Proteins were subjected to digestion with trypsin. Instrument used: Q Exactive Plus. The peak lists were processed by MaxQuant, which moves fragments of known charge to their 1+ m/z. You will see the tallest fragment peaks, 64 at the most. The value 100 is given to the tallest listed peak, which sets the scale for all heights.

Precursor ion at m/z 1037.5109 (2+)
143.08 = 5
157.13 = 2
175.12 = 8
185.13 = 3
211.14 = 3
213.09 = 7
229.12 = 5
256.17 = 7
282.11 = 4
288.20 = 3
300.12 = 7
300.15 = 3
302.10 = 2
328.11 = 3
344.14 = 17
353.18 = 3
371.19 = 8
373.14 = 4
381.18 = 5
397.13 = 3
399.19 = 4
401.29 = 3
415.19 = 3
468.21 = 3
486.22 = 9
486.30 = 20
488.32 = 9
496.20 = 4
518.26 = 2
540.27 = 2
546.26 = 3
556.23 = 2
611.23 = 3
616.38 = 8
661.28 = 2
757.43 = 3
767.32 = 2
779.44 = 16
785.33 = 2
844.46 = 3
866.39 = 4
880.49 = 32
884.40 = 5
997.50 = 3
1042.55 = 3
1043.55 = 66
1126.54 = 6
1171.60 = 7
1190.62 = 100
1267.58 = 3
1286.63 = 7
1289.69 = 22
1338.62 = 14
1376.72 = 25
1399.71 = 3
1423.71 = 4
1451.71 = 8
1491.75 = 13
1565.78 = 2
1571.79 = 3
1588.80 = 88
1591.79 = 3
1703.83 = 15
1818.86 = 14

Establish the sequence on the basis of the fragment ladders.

Precursor m/z 1037.5109, charge 2+, neutral mass 2073.007 Da.

y ladder as read from the C-terminus, with water plus a proton (19.018) as the base:
y1 175.12: +156.10 = R
y2 288.20: +113.08 = L/I
y3 401.29: +113.09 = L/I
y4 488.32: +87.03 = S
y5 616.38: +128.06 = Q
y6 779.44: +163.06 = Y
y7 880.49: +101.05 = T
y8 1043.55: +163.06 = Y
y9 1190.62: +147.07 = F
y10 1289.69: +99.07 = V
y11 1376.72: +87.03 = S
y12 1491.75: +115.03 = D
y13 1588.80: +97.05 = P
y14 1703.83: +115.03 = D
y15 1818.86: +115.03 = D
From: last y ion; to: whole peptide (MH+); difference: 255.15 = a gap that fits R + V (order open)

b ions: N-terminus first, starting mass one proton (1.007):
b2 143.08: +142.07 = maybe A + A
b3 256.17: +113.09 = L/I
b4 371.19: +115.02 = D
b5 486.22: +115.03 = D
b(n) 785.33: +299.11 = a gap that this step does not resolve
b(n) 884.40: +99.07 = V

From these steps alone: {142.07}LDDPDSVFYTYQSLLR. Mass does not tell L from I, so L stands for either.

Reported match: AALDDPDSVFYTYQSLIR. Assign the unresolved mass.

142.07: AA, 142.074 by calculation
The peptide's calculated mass is 2073.005 Da.

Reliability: 0.99
Peak annotations: [(1190.62, "y9"), (1588.80, "y13"), (1043.55, "y8"), (880.49, "y7"), (1376.72, "y11"), (1289.69, "y10"), (344.14, "int. LDD"), (779.44, "y6"), (1703.83, "y14"), (1818.86, "y15"), (1491.75, "y12"), (486.22, "b5"), (488.32, "y4"), (616.38, "y5"), (371.19, "b4"), (175.12, "y1"), (300.12, "int. PDS"), (213.09, "int. DP"), (256.17, "b3"), (884.40, "b9"), (143.08, "b2"), (229.12, "int. LD"), (282.11, "int. PDS-H2O"), (399.19, "int. PDSV"), (866.39, "b9-H2O"), (185.13, "int. AL"), (1571.79, "y13-NH3"), (288.20, "y2"), (353.18, "b4-H2O"), (328.11, "int. DDP"), (546.26, "int. PDSVF"), (468.21, "b5-H2O"), (300.15, "int. ALD"), (401.29, "y3"), (767.32, "b8-H2O"), (785.33, "b8"), (157.13, "int. AL-CO")]